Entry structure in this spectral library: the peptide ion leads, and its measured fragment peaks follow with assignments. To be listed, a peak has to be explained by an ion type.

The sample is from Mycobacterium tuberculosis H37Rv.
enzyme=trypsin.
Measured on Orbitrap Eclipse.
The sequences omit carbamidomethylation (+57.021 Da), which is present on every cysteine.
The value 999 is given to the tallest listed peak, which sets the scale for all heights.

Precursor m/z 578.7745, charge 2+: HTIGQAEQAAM
110.071	212	immonium H
150.058	900	y1
221.097	237	y2
239.115	265	b2
292.131	224	y3
304.663	647	b6(2+)
369.183	710	b7(2+)
468.733	457	b9(2+)
537.276	577	b5
608.316	869	b6
737.360	999	b7
865.416	818	b8
936.453	402	b9
Estimated confidence: 99%